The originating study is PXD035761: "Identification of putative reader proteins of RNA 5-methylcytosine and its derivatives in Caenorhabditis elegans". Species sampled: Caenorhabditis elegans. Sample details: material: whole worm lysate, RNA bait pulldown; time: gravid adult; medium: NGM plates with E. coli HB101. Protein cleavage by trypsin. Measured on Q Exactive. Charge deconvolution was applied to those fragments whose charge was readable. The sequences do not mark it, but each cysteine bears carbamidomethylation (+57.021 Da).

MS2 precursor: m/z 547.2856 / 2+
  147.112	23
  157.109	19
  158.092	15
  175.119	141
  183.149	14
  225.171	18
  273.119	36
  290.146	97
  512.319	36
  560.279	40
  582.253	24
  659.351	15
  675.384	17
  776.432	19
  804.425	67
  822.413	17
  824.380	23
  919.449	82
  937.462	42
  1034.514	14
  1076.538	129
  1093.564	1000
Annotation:
175.12 → y1
290.15 → y2
582.25 → y4
824.38 → y6
937.46 → y7
512.32 → b4
675.38 → b5
804.43 → b6
919.45 → b7
157.11 → y1-H2O
158.09 → y1-NH3
273.12 → y2-NH3
776.43 → a6
1093.56 → precursor
Top candidate: RIIEYEDR
Posterior probability: 0.99
Mods: none; Monoisotopic mass: 1092.5564 Da; Intensity explained: 86%; Bonds covered: 6 of 7; From protein: Calcium uptake protein 1 homolog, mitochondrial (micu-1, Q95PZ2); Measured neutral mass: 1092.557 Da